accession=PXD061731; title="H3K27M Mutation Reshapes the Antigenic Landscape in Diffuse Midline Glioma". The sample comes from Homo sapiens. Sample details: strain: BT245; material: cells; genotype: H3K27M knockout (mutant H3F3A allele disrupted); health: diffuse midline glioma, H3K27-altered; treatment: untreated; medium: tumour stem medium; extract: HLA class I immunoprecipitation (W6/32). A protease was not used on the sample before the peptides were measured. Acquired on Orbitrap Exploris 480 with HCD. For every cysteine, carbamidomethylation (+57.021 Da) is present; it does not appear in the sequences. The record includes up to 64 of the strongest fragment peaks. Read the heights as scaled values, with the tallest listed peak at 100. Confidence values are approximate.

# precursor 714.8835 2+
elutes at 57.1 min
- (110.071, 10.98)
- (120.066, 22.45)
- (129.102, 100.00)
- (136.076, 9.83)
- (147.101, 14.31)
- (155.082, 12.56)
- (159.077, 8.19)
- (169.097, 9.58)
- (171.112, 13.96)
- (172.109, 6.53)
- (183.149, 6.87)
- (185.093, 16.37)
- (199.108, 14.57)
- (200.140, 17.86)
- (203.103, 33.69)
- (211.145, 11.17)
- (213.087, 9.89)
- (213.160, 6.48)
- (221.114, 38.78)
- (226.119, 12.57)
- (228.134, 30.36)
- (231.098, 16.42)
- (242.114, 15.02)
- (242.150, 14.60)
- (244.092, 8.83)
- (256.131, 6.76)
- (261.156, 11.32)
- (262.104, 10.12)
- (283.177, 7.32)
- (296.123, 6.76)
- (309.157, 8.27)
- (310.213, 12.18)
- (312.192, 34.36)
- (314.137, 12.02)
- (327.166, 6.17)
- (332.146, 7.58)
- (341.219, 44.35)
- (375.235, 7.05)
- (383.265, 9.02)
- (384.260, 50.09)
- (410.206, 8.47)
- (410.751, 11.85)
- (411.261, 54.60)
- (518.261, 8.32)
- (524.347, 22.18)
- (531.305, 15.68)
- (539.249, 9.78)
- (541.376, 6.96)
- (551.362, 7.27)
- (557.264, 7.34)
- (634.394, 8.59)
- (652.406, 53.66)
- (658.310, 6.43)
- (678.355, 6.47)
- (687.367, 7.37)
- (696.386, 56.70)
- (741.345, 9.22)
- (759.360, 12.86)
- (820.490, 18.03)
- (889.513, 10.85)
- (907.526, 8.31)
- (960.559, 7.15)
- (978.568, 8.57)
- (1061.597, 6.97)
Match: TPIVIQPASATETT
Chance of being right: 99%
Modified residues: none; Molecular formula: C62H105N15O23; Monoisotopic mass: 1427.7508 Da; Matched intensity: 43%; Protein: DnaJ homolog subfamily C member 5 (DNAJC5, Q9H3Z4); Residues: 169-182; Protein's organism: Homo sapiens; Order taken from the database: T1-P2, P7-A8, T11-E12
Assigned peaks:
  120.07 y1
  221.11 y2
  199.11 b2
  312.19 b3
  411.26 b4
  524.35 b5
  652.41 b6
  820.49 b8
  907.53 b9
  978.57 b10
  203.10 y2-H2O
  332.15 y3-H2O
  759.36 y8-H2O
  634.39 b6-H2O
  889.51 b9-H2O
  960.56 b10-H2O
  1061.60 b11-H2O
  171.11 a2
  383.27 a4
  256.13 int(PAS)
  310.21 int(PIV)
  327.17 int(PASA)
  341.22 int(VIQ)